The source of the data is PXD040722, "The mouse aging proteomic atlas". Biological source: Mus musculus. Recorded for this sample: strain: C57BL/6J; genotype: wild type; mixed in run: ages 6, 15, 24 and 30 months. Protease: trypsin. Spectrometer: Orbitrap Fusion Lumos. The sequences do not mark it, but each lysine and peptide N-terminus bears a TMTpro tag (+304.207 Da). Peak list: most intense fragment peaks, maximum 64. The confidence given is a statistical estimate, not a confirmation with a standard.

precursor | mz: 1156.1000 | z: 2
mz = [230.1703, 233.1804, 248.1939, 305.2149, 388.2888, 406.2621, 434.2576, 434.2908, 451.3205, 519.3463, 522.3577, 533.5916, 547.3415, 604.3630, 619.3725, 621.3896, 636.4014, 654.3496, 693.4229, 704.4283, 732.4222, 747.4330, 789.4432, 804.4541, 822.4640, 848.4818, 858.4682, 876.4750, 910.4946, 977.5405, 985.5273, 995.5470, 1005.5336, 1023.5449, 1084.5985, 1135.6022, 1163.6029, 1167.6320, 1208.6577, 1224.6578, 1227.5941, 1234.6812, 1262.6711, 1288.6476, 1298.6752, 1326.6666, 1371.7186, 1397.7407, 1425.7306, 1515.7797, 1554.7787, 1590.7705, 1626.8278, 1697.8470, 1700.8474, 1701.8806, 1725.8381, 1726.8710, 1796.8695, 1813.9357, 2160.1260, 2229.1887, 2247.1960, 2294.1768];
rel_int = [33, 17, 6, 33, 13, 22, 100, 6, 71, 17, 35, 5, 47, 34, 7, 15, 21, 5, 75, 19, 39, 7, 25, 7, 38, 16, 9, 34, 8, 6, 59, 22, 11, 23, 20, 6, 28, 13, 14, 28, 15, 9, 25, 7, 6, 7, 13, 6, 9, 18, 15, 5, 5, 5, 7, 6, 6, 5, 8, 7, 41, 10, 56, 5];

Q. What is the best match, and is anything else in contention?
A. {"ELGQGSFGM(+15.99)VYEGNAK": "secure, 99%"}

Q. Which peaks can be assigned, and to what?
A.
tag ion: 305.2149
a1: 406.2621
b1: 434.2576
y1-NH3: 434.2908
y1: 451.3205
a2: 519.3463
y2: 522.3577
b2: 547.3415
b3: 604.3630
y3-NH3: 619.3725
y3: 636.4014
y4: 693.4229
a4: 704.4283
b4: 732.4222
b5: 789.4432
y5-H2O: 804.4541
y5: 822.4640
a6: 848.4818
b6-H2O: 858.4682
b6: 876.4750
y6: 985.5273
a7: 995.5470
b7-H2O: 1005.5336
b7: 1023.5449
y7: 1084.5985
b9-CH4SO: 1163.6029
y8-CH4SO: 1167.6320
y9-CH4SO: 1224.6578
b9: 1227.5941
b10-CH4SO: 1262.6711
y9: 1288.6476
a10: 1298.6752
b10: 1326.6666
y10-CH4SO: 1371.7186
b11-CH4SO: 1425.7306
y12-CH4SO: 1515.7797
b12-CH4SO: 1554.7787
y14-CH4SO: 1700.8474
b14-CH4SO: 1725.8381
b15-CH4SO: 1796.8695
y15-CH4SO: 1813.9357

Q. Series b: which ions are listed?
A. b1, b2, b3, b4, b5, b6, b7, b9 and b10.

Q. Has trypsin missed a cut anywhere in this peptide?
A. No, none.